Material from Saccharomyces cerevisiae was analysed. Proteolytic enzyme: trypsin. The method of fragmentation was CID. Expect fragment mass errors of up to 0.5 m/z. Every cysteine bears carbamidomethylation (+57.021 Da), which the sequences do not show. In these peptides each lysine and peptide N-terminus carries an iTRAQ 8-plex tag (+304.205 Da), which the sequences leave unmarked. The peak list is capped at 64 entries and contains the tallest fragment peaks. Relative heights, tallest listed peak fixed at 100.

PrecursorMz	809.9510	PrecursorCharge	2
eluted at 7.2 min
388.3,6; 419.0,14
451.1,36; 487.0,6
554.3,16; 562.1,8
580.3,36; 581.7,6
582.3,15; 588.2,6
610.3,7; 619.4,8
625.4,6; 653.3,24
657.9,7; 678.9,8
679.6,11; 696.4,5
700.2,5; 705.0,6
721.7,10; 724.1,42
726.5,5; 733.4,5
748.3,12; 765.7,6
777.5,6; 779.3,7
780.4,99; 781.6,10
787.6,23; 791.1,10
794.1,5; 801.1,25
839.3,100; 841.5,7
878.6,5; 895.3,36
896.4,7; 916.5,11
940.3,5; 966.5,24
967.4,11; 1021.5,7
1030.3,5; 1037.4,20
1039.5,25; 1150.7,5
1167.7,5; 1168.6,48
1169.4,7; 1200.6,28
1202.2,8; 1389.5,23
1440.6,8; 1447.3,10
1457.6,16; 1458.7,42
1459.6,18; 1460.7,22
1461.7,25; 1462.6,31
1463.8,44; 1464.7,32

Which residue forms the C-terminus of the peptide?
K, lysine.

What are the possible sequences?
1. NYAADTVEK - almost certain

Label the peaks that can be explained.
839.3,b5
780.4,y4
1168.6,b8
724.1,b4
580.3,y2
895.3,y5
451.1,y1
1200.6,y8
1039.5,b7
801.1,precursor-H2O²⁺
966.5,y6
653.3,b3
1037.4,y7
554.3,a2
582.3,b2
419.0,b1
967.4,y6+i
679.6,y3
1169.4,b8+i
1021.5,b7-H2O
896.4,y5+i
625.4,a3
1150.7,b8-H2O
940.3,b6
696.4,a4